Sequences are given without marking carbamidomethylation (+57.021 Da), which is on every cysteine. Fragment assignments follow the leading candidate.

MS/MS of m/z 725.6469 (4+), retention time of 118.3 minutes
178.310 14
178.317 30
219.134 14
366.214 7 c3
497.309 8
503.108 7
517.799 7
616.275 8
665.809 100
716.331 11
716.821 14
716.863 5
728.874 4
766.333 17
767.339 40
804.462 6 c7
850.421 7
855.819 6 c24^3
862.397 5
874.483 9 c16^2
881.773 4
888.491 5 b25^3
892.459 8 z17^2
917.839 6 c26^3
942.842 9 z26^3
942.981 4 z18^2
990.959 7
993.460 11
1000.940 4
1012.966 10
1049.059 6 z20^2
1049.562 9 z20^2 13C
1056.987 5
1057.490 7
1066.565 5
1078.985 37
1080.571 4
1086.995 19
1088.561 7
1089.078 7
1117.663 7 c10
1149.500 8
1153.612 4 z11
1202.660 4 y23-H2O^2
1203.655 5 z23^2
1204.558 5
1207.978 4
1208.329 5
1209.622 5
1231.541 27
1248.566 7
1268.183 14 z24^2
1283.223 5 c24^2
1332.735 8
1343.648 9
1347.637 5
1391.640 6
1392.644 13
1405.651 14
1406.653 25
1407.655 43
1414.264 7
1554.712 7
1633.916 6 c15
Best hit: GYKEIPVLVTQISSTNHPVKVGLSDAF
Confidence: 0.90
Modifications: none
Chemical formula: C132H211N33O40
Precursor mass error: +3.2 ppm
Share of listed intensity explained: 16%
Cleavages seen: 11 of 26
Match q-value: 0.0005
Species: Homo sapiens
Residues whose order the peaks leave open: Y2-K3, I5-V7, L8-V9, Q11-T15, H17-S24

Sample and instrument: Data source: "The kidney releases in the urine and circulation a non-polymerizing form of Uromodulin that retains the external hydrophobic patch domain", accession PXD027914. Sample organism: Homo sapiens. Recorded for this sample: method: Orbitrap Fusion Lumos, chymotrypsin digest, EThcD. The digesting enzyme was chymotrypsin. Fragmentation | EThcD.